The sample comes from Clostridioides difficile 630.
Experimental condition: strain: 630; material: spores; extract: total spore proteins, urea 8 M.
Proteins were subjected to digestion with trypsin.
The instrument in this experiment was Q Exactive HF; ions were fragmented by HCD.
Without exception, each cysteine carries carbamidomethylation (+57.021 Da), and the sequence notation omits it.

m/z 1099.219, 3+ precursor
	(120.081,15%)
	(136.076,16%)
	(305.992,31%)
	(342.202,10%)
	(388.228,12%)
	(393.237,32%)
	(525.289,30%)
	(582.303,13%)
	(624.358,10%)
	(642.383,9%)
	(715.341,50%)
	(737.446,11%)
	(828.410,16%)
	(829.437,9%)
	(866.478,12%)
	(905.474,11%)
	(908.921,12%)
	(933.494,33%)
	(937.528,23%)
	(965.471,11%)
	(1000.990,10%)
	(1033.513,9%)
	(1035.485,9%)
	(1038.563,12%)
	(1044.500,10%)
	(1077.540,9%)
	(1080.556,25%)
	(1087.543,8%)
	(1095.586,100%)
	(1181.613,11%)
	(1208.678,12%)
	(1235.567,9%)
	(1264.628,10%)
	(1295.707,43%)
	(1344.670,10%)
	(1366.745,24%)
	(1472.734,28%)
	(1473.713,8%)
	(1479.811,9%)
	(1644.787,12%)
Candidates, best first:
#1 RVHPENTVFTYQGDGDLASIGTAEIVHAAAR (99%)
Formula: C143H223N43O47
Theoretical neutral mass: 3294.6382 Da
Intensity explained: 76%
Backbone bonds with an ion: 19 of 30
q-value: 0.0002
Source protein: Ferredoxin/flavodoxin oxidoreductase,beta subunit (CD630_01170, Q18CK7)
Location: 81-111
Neutral mass: 3294.635 Da
Residues the ladder does not order: R1-H3, P4-V8, G13-D14, G15-D16, A28-R31
What each peak is: y(11) (1095.586), y(13) (1295.707), b(8) (933.494), b(3) (393.237), y(5) (525.289), b(12) (1472.734), b(9) (1080.556), y(14) (1366.745), y(9) (937.528), Y immonium (136.076), F immonium (120.081), b(10)-18^2 (582.303), b(14) (1644.787), y(10) (1038.563), b(16)^2 (908.921), y(8) (866.478), y(4) (388.228), y(12) (1208.678), y(7) (737.446), b(10) (1181.613), b(17)^2 (965.471), b(18)^2 (1000.990), b(11) (1344.670), b(19)^2 (1044.500), EIV internal (342.202), y(6) (624.358), b(19)-18^2 (1035.485), y(15) (1479.811)